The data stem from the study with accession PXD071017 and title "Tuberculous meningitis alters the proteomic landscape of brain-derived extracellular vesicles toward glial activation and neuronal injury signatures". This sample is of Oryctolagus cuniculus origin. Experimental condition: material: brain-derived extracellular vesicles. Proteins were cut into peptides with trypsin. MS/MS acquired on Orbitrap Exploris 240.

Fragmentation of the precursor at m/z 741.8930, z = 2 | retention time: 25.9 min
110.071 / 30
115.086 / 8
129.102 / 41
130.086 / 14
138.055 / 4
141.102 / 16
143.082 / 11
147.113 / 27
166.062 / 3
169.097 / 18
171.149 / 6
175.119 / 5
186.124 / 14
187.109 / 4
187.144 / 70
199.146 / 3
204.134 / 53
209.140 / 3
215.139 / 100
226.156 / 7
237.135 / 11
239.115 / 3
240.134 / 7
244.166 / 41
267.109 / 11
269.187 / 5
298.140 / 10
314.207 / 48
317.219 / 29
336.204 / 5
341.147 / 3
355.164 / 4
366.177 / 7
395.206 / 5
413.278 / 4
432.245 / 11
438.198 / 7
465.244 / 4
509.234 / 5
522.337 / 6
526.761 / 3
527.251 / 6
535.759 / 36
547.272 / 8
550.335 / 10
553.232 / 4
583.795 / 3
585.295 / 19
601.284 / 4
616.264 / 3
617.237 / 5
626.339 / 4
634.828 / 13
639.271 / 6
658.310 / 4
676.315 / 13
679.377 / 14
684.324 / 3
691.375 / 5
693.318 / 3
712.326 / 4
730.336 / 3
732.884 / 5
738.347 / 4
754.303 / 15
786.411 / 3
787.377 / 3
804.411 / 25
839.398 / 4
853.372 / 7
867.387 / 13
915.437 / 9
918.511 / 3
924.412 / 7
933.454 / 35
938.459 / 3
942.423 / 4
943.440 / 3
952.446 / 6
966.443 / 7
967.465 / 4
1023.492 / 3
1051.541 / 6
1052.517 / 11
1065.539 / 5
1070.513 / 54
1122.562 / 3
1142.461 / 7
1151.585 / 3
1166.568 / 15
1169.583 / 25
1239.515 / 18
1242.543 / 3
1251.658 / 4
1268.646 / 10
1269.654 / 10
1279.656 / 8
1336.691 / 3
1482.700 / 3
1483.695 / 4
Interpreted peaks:
147.11  y(1)
204.13  y(2)
317.22  y(3)
432.25  y(4)
547.27  y(5)
676.32  y(6)
804.41  y(7)
933.45  y(8)
1070.51  y(9)
535.76  y(9)++
1169.58  y(10)
585.30  y(10)++
1268.65  y(11)
634.83  y(11)++
691.38  y(12)++
215.14  b(2)
314.21  b(3)
413.28  b(4)
550.34  b(5)
679.38  b(6)
1051.54  b(9)
1166.57  b(10)
1279.66  b(11)
129.10  y(1)-H2O
130.09  y(1)-NH3
186.12  y(2)-H2O
187.11  y(2)-NH3
658.31  y(6)-H2O
787.38  y(7)-NH3
915.44  y(8)-H2O
527.25  y(9)-NH3++
918.51  b(8)-H2O
187.14  a(2)
522.34  a(5)
1251.66  a(11)
732.88  precursor-H2O++
171.15  internal-VV-CO
199.15  internal-VV
209.14  internal-VH-CO
237.14  internal-VH
239.12  internal-HE-CO
267.11  internal-HE
336.20  internal-VVH
366.18  internal-VHE
395.21  internal-HEK
465.24  internal-VVHE
110.07  Imm-H
1269.65  y(11) M+1
Matches:
  TLVVHEKEDDLGK	high, 99%
Molecular formula: C64H107N17O23
Theoretical neutral mass: 1481.7726 Da
Error: -0.8 ppm
Intensity explained: 71%
From protein: Superoxide dismutase [Cu-Zn] (SOD1, P09212)
Position in protein: 116-128
Organism: Oryctolagus cuniculus
Measured neutral mass: 1481.771 Da